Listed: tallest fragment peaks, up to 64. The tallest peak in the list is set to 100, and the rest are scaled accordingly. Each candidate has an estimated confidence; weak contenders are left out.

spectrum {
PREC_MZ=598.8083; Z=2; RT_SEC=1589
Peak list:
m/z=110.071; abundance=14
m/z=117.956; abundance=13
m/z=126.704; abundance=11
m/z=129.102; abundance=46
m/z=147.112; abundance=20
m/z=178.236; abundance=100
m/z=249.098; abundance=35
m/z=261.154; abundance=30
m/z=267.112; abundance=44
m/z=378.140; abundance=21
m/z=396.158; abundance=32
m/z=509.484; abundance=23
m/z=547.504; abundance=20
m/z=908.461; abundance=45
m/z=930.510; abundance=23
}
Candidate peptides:
* EHEWQLLNK - 99%
Mods: none
Elemental formula: C54H81N15O16
Calculated mass: 1195.5986 Da
Explained intensity: 56%
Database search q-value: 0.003
Neutral mass: 1195.602 Da
Order not shown by the fragments: E1-H2, W4-L7
Peak labels: 147.112 -> y1 +K | 261.154 -> y2 +N | 930.510 -> y7 | 267.112 -> b2 +EH | 396.158 -> b3 +E | 129.102 -> y1-H2O | 249.098 -> b2-H2O | 378.140 -> b3-H2O | 110.071 -> imm. H

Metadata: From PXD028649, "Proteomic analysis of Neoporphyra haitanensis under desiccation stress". Taxon: Pyropia haitanensis. Experimental condition: material: thalli; treatment: hydrated (control). For digestion, trypsin was used. Run on Orbitrap Fusion Lumos, fragmented with HCD.